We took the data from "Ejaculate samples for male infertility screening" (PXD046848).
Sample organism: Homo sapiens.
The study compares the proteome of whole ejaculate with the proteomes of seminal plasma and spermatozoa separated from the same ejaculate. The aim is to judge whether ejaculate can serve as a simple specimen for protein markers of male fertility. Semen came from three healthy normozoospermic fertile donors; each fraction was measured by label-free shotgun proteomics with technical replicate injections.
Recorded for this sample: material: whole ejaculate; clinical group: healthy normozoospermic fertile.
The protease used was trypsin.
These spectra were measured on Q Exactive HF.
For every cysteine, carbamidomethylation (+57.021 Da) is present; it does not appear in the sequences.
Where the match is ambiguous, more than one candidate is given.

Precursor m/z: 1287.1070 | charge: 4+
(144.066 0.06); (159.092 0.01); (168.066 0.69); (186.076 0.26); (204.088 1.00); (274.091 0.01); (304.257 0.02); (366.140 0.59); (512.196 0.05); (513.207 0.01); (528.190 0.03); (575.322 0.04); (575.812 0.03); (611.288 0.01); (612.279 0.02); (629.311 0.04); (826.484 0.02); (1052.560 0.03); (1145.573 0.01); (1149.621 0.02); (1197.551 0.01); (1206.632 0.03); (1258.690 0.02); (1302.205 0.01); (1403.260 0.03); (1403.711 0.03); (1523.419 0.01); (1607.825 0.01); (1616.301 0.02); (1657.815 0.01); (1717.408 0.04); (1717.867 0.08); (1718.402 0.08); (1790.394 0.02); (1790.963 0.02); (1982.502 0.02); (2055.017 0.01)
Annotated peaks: 204.088 [HexNAc], 168.066 [HexNAc-2H2O], 366.140 [HexHexNAc], 186.076 [HexNAc-H2O], 144.066 [HexNAc fragment], 512.196 [HexHexNAcFuc], 1717.408 [Y1++], 575.322 [y11++], 629.311 [b6], 1206.632 [y12], 528.190 [Hex2HexNAc], 1052.560 [y10], 1149.621 [y11], 826.484 [y8], 612.279 [b6-NH3], 1790.394 [Y1+Fuc++], 513.207 [b5-NH3], 159.092 [immonium W], 611.288 [b6-H2O], 1607.825 [y15]
Best match: TAGWNVPIGTLRPFLNWTGPPEPIEAAVAR, glycosylated (about 1915 Da of glycan, composition uncertain) (highly likely, 90%)